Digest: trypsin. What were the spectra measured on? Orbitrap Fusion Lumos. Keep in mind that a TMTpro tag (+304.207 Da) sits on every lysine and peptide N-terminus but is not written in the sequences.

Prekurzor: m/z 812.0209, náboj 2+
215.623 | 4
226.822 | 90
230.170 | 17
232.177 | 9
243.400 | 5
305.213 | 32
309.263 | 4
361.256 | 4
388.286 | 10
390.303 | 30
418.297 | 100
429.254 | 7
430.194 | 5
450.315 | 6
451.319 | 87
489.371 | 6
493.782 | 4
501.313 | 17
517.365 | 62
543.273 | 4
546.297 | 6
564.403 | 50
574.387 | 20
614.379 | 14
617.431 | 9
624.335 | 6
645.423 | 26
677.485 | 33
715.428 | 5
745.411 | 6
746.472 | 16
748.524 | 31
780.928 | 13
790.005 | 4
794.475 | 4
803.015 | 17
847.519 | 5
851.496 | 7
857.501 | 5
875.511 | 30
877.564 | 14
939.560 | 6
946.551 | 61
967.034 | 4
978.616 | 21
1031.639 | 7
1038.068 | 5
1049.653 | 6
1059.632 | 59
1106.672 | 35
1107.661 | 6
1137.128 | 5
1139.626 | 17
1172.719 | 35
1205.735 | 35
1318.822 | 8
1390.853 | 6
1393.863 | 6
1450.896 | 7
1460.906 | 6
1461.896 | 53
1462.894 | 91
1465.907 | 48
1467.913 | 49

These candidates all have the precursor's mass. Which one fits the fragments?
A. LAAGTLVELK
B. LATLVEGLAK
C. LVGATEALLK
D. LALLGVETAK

It's C: LVGATEALLK. Matched b and y fragment ions: 6 for A, 4 for B, 18 for C and 4 for D.

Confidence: almost certain
Interpreted peaks:
- 305.21: tag ion
- 390.30: a1
- 418.30: b1
- 451.32: y1
- 489.37: a2
- 517.37: b2
- 564.40: y2
- 574.39: b3
- 617.43: a4
- 645.42: b4
- 677.49: y3
- 746.47: b5
- 748.52: y4
- 803.02: prec-H2O++
- 847.52: a6
- 857.50: b6-H2O
- 875.51: b6
- 877.56: y5
- 946.55: b7
- 978.62: y6
- 1031.64: y7-H2O
- 1049.65: y7
- 1059.63: b8
- 1106.67: y8
- 1172.72: b9
- 1205.74: y9